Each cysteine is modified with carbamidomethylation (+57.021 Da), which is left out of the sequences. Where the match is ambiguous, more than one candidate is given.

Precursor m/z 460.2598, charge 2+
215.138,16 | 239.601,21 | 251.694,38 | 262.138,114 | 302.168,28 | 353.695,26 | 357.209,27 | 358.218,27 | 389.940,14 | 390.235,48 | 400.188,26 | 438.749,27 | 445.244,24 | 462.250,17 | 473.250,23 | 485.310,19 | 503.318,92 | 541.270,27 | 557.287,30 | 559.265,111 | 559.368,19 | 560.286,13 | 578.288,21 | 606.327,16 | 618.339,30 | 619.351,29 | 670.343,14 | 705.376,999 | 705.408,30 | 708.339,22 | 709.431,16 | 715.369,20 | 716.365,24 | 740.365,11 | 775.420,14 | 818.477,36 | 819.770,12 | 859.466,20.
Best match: TISDLKDK
Match confidence: near certain
PTMs: none
Theoretical neutral mass: 918.5022 Da
Intensity explained: 67%
Bonds covered: 6 of 7
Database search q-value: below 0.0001
Fragment annotation:
215.138,16 b2 | 239.601,21 ? | 251.694,38 ? | 262.138,114 y2 | 302.168,28 b3 | 353.695,26 ? | 357.209,27 internal-DLK | 358.218,27 ? | 389.940,14 ? | 390.235,48 y3 | 400.188,26 ? | 438.749,27 ? | 445.244,24 ? | 462.250,17 ? | 473.250,23 ? | 485.310,19 y4-H2O | 503.318,92 y4 | 541.270,27 ? | 557.287,30 ? | 559.265,111 ? | 559.368,19 ? | 560.286,13 ? | 578.288,21 ? | 606.327,16 ? | 618.339,30 y5 | 619.351,29 ? | 670.343,14 ? | 705.376,999 y6 | 705.408,30 ? | 708.339,22 ? | 709.431,16 ? | 715.369,20 ? | 716.365,24 ? | 740.365,11 ? | 775.420,14 ? | 818.477,36 y7 | 819.770,12 ? | 859.466,20 ?.

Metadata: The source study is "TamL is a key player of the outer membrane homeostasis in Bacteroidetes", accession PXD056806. The analysed material came from Flavobacterium johnsoniae. The sample: medium: CYE medium. The digesting enzyme was trypsin. Acquisition instrument: timsTOF Pro.